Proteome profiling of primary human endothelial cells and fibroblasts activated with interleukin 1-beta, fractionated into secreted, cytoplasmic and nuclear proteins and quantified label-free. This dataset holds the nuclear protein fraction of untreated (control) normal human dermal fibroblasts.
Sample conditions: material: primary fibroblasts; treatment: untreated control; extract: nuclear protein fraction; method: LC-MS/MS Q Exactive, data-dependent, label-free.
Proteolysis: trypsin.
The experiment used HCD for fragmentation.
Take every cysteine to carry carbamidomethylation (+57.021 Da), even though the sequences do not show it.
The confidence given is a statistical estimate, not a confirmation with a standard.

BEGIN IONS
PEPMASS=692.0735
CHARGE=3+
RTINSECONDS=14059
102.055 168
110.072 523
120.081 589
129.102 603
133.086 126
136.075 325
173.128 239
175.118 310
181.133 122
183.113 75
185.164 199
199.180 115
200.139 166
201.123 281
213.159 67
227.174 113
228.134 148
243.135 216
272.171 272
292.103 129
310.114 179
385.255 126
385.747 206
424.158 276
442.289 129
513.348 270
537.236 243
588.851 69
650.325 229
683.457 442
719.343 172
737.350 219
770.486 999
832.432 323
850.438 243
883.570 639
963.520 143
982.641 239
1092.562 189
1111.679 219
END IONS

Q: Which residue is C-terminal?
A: R, arginine.

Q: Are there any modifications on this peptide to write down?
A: No reportable modification.

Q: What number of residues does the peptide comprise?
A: Its length is 19 residues.

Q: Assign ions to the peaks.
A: [(175.12, "y1+"), (272.17, "y2+"), (385.26, "y3+"), (513.35, "y4+"), (683.46, "y6+"), (770.49, "y7+"), (385.75, "y7++"), (883.57, "y8+"), (442.29, "y8++"), (982.64, "y9+"), (1111.68, "y10+"), (310.11, "b3+"), (424.16, "b4+"), (537.24, "b5+"), (650.33, "b6+"), (737.35, "b7+"), (850.44, "b8+"), (963.52, "b9+"), (1092.56, "b10+"), (292.10, "b3-H2O+"), (719.34, "b7-H2O+"), (832.43, "b8-H2O+"), (173.13, "IS-CO internal"), (183.11, "IS-H2O internal"), (185.16, "VL-CO internal"), (199.18, "LI-CO internal"), (200.14, "NL-CO internal"), (201.12, "IS internal"), (213.16, "VL internal"), (227.17, "LI internal"), (228.13, "NL internal"), (243.14, "LE internal"), (102.06, "Imm-E"), (110.07, "Imm-H")]

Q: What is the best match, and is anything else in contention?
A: DGHNLISLLEVLSGIKLPR
Confidence: very strong, 99%

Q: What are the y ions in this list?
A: y1, y2, y3, y4, y6, y7, y8, y9 and y10.

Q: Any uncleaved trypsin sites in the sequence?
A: The missed-cleavage count is 1, with no cut after K16.

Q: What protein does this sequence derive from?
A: Microtubule-actin cross-linking factor 1, isoforms 1/2/3/4/5 (MACF1, Q9UPN3), residues 108 to 126.

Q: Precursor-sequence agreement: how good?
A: The m/z calculates to 692.0722, so the error is +1.9 ppm.